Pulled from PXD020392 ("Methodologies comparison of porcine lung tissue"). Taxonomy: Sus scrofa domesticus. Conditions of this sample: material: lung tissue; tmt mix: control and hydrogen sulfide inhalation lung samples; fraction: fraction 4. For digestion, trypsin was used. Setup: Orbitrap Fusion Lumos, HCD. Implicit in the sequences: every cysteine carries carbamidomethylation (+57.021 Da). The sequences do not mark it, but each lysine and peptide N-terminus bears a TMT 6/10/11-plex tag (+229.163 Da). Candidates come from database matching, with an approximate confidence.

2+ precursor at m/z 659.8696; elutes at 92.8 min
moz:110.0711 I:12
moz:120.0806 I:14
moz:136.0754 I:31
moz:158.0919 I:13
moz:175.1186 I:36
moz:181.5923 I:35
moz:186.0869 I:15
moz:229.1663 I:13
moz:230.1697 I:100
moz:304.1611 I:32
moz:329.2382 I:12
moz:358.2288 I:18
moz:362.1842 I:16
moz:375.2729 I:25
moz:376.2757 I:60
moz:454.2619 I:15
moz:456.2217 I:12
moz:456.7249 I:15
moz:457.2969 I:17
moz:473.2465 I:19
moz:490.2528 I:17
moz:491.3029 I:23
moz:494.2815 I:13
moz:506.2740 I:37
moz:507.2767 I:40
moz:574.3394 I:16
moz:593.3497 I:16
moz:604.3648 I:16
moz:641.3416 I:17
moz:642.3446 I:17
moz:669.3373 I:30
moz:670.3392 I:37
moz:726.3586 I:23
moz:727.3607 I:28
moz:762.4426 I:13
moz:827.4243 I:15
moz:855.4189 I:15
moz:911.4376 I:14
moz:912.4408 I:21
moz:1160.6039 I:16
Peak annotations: 230.1697 is whole tag | 175.1186 is y1 | 304.1611 is y2 | 358.2288 is b1 | 457.2969 is b2 | 604.3648 is b3 | 120.0806 is imm(F) | 158.0919 is y1-NH3
Proposed peptides:
#1 QVFPSNLER: 0.98
Molecular formula: C56[13C]4H96N15[15N]O17
Monoisotopic mass: 1317.7244 Da
Explained intensity: 26%
Bond coverage: 5 of 8
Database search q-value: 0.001
Probably mixed in: GYGYGQGAGTLSM(ox)DK, 3+, precursor 660.34. Ions: 376.2757 is y1 | 491.3029 is y2 | 507.2767 is b3 | 670.3392 is b4 | 727.3607 is b5 | 855.4189 is b6 | 912.4408 is b7